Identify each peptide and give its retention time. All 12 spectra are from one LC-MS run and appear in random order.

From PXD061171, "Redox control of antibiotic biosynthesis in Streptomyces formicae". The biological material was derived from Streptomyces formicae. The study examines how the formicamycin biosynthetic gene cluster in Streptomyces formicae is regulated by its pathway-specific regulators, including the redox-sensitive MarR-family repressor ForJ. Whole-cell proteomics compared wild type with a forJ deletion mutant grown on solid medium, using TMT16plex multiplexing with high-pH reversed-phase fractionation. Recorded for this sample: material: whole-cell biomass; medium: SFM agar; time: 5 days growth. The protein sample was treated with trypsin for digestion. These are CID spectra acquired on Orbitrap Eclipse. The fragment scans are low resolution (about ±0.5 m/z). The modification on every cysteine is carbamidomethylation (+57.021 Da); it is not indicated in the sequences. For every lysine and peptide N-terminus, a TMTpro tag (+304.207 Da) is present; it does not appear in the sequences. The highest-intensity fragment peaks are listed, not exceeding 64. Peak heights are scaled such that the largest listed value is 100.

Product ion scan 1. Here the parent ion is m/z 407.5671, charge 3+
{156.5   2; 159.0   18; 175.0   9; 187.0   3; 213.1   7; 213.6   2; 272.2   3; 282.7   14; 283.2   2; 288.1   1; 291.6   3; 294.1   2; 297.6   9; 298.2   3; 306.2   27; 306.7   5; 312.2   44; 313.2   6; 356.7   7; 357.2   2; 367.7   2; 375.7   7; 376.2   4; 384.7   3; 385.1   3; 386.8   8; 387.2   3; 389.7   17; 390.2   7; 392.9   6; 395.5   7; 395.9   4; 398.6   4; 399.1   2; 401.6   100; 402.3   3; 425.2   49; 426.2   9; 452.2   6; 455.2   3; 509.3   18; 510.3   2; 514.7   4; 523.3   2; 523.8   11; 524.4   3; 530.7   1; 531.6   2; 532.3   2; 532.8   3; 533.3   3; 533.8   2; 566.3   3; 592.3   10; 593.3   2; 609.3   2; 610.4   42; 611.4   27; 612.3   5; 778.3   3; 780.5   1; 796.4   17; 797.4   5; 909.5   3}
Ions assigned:
* 175.0 = y1 +R
* 312.2 = y2 +H
* 425.2 = y3 +I
* 213.1 = y3(2+)
* 306.2 = y4(2+) +W
* 356.7 = y5(2+) +T
* 385.1 = y6(2+) +G
* 452.2 = b1 +F
* 509.3 = b2 +G
* 610.4 = b3 +T
* 796.4 = b4 +W
* 909.5 = b5 +I
* 455.2 = b5(2+)
* 523.8 = b6(2+) +H
* 592.3 = b3-18
* 389.7 = b4-18(2+)
* 297.6 = y4-17(2+) or y4-18(2+)
* 401.6 = prec-18(3+)
* 159.0 = W immonium
* 426.2 = y3 13C
* 510.3 = b2 13C
* 593.3 = b3-18 13C
* 797.4 = b4 13C
Best candidate: FGTWIHR (prob. 99%)
RT: 65.6 min

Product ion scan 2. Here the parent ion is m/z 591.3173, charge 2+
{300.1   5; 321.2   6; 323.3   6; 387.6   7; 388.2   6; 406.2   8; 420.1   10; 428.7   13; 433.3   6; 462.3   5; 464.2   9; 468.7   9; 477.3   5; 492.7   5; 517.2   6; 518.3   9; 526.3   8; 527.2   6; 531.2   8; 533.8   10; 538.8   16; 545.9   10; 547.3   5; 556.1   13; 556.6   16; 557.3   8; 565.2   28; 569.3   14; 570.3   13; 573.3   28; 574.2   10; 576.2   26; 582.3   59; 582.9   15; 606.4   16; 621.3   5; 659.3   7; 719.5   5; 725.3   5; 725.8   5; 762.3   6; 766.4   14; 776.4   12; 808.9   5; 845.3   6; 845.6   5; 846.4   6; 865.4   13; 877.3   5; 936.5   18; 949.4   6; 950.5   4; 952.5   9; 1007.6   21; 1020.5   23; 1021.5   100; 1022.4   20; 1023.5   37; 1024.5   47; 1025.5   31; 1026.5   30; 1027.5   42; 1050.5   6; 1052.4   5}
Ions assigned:
* 576.2 = y5
* 776.4 = y7 +AE
* 406.2 = b1 +T
* 477.3 = b2 +A
* 606.4 = b3 +E
* 766.4 = b4 +C
* 865.4 = b5 +V
* 936.5 = b6 +A
* 1007.6 = b7 +A
* 300.1 = y3-17
* 582.3 = prec-18(2+)
Best candidate: TAECVAAR (prob. 99%)
RT: 34.9 min

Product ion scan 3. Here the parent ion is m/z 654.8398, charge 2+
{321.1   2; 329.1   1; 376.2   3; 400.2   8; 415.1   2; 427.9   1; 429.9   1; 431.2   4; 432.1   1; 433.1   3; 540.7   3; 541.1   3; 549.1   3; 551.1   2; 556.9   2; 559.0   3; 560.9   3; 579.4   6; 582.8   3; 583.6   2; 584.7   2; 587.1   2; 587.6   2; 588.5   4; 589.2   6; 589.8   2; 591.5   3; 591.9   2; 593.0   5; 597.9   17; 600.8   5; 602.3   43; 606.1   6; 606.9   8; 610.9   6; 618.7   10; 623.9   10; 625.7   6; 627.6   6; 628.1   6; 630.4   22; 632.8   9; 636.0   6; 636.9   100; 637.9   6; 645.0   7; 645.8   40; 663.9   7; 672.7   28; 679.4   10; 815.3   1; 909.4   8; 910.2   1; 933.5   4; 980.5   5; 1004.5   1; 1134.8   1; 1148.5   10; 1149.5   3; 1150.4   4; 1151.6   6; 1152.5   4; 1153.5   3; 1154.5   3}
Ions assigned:
* 400.2 = y4
* 630.4 = y6 +TE
* 933.5 = y9 +TSD
* 376.2 = b1 +A
* 679.4 = b4 +TSD
* 909.4 = b6 +TE
* 980.5 = b7 +A
* 645.8 = prec-18(2+)
Best candidate: ATSDTEAPGR (prob. 99%)
RT: 31.3 min

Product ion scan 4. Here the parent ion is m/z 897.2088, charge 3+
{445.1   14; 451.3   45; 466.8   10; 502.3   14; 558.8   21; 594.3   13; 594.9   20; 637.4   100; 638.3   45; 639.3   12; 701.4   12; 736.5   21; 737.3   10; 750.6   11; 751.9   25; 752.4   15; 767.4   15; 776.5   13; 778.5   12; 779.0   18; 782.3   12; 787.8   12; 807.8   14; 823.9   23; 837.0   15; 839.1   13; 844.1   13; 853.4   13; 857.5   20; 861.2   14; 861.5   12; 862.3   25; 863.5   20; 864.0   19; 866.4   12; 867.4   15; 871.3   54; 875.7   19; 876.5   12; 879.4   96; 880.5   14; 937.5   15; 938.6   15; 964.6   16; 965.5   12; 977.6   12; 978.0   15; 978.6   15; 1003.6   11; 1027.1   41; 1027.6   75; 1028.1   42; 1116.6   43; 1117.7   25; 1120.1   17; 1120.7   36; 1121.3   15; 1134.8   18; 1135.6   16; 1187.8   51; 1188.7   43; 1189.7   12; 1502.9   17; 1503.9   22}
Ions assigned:
* 451.3 = y1 +K
* 637.4 = y2 +W
* 736.5 = y3 +V
* 964.6 = y5 +DL
* 1134.8 = y7 +GI
* 1502.9 = y11
* 751.9 = y11(2+)
* 787.8 = y12(2+) +A
* 844.1 = y13(2+) +I
* 879.4 = y14(2+) +A
* 776.5 = b5
* 875.7 = b6 +V
* 1003.6 = b8 +GA
* 1116.6 = b9 +I
* 1187.8 = b10 +A
* 594.3 = b10(2+)
* 1027.6 = b19(2+)
* 778.5 = b14(2+) or y12-18(2+)
* 638.3 = y2 13C
* 876.5 = b6 13C
* 965.5 = y5 13C
* 1135.6 = y7 13C
* 1188.7 = b10 13C
Best candidate: TVITGVGAIAPTGIGIDLVWK (prob. 99%)
RT: 105.7 min

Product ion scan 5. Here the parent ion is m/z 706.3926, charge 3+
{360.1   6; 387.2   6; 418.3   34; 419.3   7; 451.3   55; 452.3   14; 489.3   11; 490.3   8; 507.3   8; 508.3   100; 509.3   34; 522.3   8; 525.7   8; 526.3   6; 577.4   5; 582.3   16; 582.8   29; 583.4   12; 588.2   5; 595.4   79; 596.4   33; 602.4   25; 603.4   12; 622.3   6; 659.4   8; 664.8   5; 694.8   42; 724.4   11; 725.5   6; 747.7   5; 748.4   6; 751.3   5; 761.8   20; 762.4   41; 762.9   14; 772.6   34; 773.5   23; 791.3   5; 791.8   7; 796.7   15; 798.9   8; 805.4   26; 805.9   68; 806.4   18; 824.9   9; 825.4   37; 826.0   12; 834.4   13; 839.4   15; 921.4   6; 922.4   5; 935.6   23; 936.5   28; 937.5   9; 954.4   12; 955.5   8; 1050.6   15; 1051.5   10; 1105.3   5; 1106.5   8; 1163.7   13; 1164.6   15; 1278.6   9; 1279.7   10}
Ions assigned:
* 451.3 = y1 +K
* 508.3 = y2 +G
* 595.4 = y3 +S
* 724.4 = y4 +E
* 839.4 = y5 +D
* 954.4 = y6 +D
* 418.3 = b1 +I
* 489.3 = b2 +A
* 602.4 = b3 +I
* 659.4 = b4 +G
* 772.6 = b5 +L
* 935.6 = b6 +Y
* 1050.6 = b7 +D
* 1163.7 = b8 +L
* 582.3 = b8(2+)
* 1278.6 = b9 +D
* 762.4 = b11(2+) +DE
* 805.9 = b12(2+) +S
* 834.4 = b13(2+) +G
* 577.4 = y3-18
* 936.5 = y6-18
* 824.9 = b13-18(2+)
* 419.3 = b1 13C
* 452.3 = y1 13C
* 509.3 = y2 13C
* 596.4 = y3 13C
* 603.4 = b3 13C
* 725.5 = y4 13C
* 937.5 = y6-18 13C
* 955.5 = y6 13C
* 1051.5 = b7 13C
Best candidate: IAIGLYDLDDESGK (prob. 99%)
RT: 88.9 min

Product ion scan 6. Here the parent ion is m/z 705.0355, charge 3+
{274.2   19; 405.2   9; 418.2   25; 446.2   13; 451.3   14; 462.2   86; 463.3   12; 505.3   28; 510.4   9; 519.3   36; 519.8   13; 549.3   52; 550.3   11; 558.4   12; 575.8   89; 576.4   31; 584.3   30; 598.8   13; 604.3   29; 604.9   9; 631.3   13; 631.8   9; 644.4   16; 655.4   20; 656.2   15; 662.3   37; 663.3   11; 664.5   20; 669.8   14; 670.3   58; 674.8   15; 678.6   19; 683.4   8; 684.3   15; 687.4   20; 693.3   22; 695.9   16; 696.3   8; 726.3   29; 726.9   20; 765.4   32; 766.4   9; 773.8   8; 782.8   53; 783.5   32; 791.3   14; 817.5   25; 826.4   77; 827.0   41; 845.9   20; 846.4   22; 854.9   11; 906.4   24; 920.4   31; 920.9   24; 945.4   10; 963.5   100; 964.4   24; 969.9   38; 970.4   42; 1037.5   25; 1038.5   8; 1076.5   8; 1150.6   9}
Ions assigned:
* 274.2 = y2 +VR
* 405.2 = y3 +M
* 462.2 = y4 +G
* 549.3 = y5 +S
* 662.3 = y6 +L
* 791.3 = y7 +E
* 906.4 = y8 +D
* 963.5 = y9 +G
* 1076.5 = y10 +L
* 631.3 = y12(2+) +GQ
* 674.8 = y13(2+) +S
* 418.2 = b1 +L
* 505.3 = b2 +S
* 765.4 = b4 +PY
* 1037.5 = b7 +SGQ
* 1150.6 = b8 +L
* 575.8 = b8(2+)
* 604.3 = b9(2+) +G
* 726.3 = b11(2+) +DE
* 782.8 = b12(2+) +L
* 826.4 = b13(2+) +S
* 854.9 = b14(2+) +G
* 920.4 = b15(2+) +M
* 970.4 = b16(2+) +V
* 644.4 = y6-18
* 945.4 = y9-18
* 584.3 = b3-18
* 817.5 = b13-18(2+)
* 845.9 = b14-18(2+)
* 463.3 = y4 13C
* 550.3 = y5 13C
* 663.3 = y6 13C
* 766.4 = b4 13C
* 964.4 = y9 13C
* 1038.5 = b7 13C
Best candidate: LSPYSGQLGDELSGMVR (prob. 99%)
RT: 84.4 min

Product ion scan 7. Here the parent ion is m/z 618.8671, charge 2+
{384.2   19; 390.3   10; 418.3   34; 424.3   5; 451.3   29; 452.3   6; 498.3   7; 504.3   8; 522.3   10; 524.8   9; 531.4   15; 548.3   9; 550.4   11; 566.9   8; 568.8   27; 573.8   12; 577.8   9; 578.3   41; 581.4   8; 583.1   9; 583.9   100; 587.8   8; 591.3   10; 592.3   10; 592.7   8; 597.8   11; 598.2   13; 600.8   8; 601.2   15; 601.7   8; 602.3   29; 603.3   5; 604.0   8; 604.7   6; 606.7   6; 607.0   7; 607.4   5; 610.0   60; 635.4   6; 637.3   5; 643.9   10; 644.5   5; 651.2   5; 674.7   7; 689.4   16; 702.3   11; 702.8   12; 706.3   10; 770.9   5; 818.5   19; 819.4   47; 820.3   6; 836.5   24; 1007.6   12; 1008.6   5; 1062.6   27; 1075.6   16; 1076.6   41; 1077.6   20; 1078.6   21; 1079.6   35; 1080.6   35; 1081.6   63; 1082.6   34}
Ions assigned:
* 548.3 = y4
* 635.4 = y5 +S
* 706.3 = y6 +A
* 819.4 = y7 +I
* 418.3 = b1 +I
* 531.4 = b2 +I
* 602.3 = b3 +A
* 836.5 = b5 +SF
* 1062.6 = b7 +PE
* 384.2 = y3-17
* 818.5 = b5-18
* 390.3 = a1
* 689.4 = b4 or y6-17
* 610.0 = prec-18(2+)
* 603.3 = b3 13C
* 820.3 = y7 13C
Best candidate: IIASFPER (prob. 99%)
RT: 72.3 min

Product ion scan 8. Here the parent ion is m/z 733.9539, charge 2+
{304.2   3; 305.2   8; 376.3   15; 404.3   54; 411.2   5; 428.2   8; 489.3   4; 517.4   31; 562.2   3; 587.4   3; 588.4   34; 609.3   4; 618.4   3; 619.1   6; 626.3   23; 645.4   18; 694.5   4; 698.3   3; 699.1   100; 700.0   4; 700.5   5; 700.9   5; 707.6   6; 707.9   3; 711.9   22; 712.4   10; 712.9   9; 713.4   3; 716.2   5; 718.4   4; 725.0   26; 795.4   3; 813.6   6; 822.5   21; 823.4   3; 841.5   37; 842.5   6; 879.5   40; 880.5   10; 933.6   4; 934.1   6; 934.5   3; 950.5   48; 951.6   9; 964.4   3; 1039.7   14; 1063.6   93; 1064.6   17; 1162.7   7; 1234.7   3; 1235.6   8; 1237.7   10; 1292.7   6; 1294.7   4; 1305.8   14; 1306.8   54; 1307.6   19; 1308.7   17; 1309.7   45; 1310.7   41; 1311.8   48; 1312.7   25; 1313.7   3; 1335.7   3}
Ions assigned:
* 428.2 = y4
* 626.3 = y6 +PT
* 822.5 = y8 +PV
* 879.5 = y9 +G
* 950.5 = y10 +A
* 1063.6 = y11 +I
* 404.3 = b1 +V
* 517.4 = b2 +I
* 588.4 = b3 +A
* 645.4 = b4 +G
* 841.5 = b6 +PV
* 1039.7 = b8 +PT
* 1235.6 = b10 +PV
* 1292.7 = b11 +G
* 411.2 = y4-17
* 609.3 = y6-17
* 376.3 = a1
* 489.3 = a2
* 813.6 = a6
* 725.0 = prec-18(2+)
* 823.4 = y8 13C
* 842.5 = b6 13C
* 880.5 = y9 13C
* 951.6 = y10 13C
* 1064.6 = y11 13C
Best candidate: VIAGPVPTPVGR (prob. 99%)
RT: 67.5 min

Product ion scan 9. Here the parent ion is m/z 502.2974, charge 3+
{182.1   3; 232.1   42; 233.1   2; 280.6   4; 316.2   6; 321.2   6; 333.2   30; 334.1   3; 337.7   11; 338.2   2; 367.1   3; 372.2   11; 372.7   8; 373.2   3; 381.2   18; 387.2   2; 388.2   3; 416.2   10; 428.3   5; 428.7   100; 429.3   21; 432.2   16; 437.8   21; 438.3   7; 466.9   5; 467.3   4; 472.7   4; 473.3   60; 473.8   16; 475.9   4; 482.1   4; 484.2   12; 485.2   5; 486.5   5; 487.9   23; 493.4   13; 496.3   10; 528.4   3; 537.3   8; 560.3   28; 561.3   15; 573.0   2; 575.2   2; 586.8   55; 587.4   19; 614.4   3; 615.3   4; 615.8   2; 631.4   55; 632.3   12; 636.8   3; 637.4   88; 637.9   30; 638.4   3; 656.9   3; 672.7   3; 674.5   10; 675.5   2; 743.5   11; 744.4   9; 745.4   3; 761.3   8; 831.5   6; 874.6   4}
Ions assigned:
* 232.1 = y2 +GR
* 333.2 = y3 +T
* 432.2 = y4 +V
* 560.3 = y5 +Q
* 631.4 = y6 +A
* 831.5 = y8 +SI
* 416.2 = y8(2+)
* 472.7 = y9(2+) +L
* 674.5 = b5
* 337.7 = b5(2+)
* 761.3 = b6 +S
* 381.2 = b6(2+)
* 874.6 = b7 +I
* 437.8 = b7(2+)
* 537.3 = b9(2+) +AQ
* 586.8 = b10(2+) +V
* 637.4 = b11(2+) +T
* 614.4 = y6-17
* 743.5 = b6-18
* 428.7 = b7-18(2+)
* 656.9 = b12-18(2+)
* 496.3 = prec-18(3+)
* 632.3 = y6 13C
* 675.5 = b5 13C
Best candidate: GGAALSIAQVTGR (prob. 99%)
RT: 67.5 min

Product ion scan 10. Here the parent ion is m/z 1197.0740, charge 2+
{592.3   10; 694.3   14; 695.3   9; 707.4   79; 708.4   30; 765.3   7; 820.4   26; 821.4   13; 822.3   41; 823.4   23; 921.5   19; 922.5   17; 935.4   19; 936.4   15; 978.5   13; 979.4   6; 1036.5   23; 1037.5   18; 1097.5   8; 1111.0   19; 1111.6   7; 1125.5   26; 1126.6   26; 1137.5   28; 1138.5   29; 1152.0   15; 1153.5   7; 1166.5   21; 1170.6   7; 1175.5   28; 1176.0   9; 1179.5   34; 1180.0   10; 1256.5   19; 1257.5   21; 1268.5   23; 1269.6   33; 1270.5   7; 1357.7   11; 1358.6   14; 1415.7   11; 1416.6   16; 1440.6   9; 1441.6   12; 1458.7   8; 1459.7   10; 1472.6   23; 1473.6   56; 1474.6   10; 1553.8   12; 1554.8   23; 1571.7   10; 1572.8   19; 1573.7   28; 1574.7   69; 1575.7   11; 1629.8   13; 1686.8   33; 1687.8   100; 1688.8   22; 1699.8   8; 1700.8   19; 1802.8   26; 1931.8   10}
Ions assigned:
* 694.3 = y6
* 765.3 = y7 +A
* 822.3 = y8 +G
* 935.4 = y9 +L
* 1036.5 = y10 +T
* 1137.5 = y11 +T
* 1268.5 = y12 +M
* 1415.7 = y13 +F
* 1472.6 = y14 +G
* 1573.7 = y15 +T
* 1686.8 = y16 +I
* 592.3 = b3 +GTE
* 707.4 = b4 +D
* 820.4 = b5 +I
* 921.5 = b6 +T
* 978.5 = b7 +G
* 1125.5 = b8 +F
* 1256.5 = b9 +M
* 1357.7 = b10 +T
* 1458.7 = b11 +T
* 1571.7 = b12 +L
* 1699.8 = b14 +GA
* 1440.6 = b11-18
* 1553.8 = b12-18
* 1097.5 = a8
* 695.3 = y6 13C
* 708.4 = b4 13C
* 821.4 = b5 13C
* 823.4 = y8 13C
* 979.4 = b7 13C
* 1037.5 = y10 13C
Best candidate: GTEDITGFMTTLGASCANSR (prob. 99%)
RT: 85.1 min

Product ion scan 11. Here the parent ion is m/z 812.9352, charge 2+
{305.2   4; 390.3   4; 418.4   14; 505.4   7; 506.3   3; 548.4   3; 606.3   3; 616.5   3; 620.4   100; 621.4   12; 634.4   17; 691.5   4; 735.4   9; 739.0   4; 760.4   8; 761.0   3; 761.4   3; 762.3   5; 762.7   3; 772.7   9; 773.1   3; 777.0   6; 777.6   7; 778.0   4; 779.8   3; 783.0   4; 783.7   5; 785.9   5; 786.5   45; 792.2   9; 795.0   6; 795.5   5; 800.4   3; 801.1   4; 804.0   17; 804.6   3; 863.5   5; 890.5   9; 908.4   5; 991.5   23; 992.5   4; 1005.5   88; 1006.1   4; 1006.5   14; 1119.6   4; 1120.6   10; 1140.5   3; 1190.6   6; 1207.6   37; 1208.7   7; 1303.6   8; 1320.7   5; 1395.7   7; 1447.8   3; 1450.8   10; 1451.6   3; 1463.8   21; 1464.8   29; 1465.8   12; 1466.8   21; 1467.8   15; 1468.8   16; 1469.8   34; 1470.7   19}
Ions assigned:
* 620.4 = y6
* 735.4 = y7 +D
* 863.5 = y8 +Q
* 991.5 = y10 +GA
* 1120.6 = y11 +E
* 1207.6 = y12 +S
* 418.4 = b1 +L
* 505.4 = b2 +S
* 634.4 = b3 +E
* 691.5 = b4 +G
* 762.3 = b5 +A
* 890.5 = b6 +Q
* 1005.5 = b7 +D
* 1119.6 = b9 +GG
* 1303.6 = b11 +AL
* 1450.8 = b12 +F
* 305.2 = y2-17
* 616.5 = b3-18
* 390.3 = a1
* 606.3 = a3
* 804.0 = prec-18(2+)
* 621.4 = y6 13C
* 992.5 = y10 13C
* 1208.7 = y12 13C
Best candidate: LSEGAQDGGALFR (prob. 99%)
RT: 69.1 min

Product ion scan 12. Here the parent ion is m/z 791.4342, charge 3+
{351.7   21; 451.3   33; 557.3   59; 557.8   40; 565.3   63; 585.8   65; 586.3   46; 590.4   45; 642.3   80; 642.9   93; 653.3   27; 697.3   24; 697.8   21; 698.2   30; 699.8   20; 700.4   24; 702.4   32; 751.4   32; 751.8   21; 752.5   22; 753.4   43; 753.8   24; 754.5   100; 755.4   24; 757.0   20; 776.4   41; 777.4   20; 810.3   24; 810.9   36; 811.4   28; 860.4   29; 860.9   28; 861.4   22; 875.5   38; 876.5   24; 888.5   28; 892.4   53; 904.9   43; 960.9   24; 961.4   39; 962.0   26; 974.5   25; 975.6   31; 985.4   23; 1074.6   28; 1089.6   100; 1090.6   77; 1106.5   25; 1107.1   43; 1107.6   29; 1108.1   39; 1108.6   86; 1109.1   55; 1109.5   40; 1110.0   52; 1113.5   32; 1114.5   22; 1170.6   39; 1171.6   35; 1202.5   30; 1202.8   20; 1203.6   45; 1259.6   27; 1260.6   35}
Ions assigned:
* 451.3 = y1 +K
* 565.3 = y3 +GG
* 702.4 = y4 +H
* 351.7 = y4(2+)
* 888.5 = y6 +GE
* 1113.5 = y9 +PGA
* 557.3 = y9(2+)
* 1170.6 = y10 +G
* 585.8 = y10(2+)
* 642.3 = y11(2+) +I
* 699.8 = y12(2+) +D
* 892.4 = y15(2+) +WVV
* 985.4 = y17(2+) +AD
* 590.4 = b3 +VAD
* 776.4 = b4 +W
* 875.5 = b5 +V
* 974.5 = b6 +V
* 1089.6 = b7 +D
* 1259.6 = b9 +IG
* 904.9 = b15(2+)
* 961.4 = b17(2+) +GG
* 777.4 = b4 13C
* 876.5 = b5 13C
* 1090.6 = b7 13C
* 1114.5 = y9 13C
* 1171.6 = y10 13C
Best candidate: VADWVVDIGPGAGEHGGK (prob. 99%)
RT: 81.9 min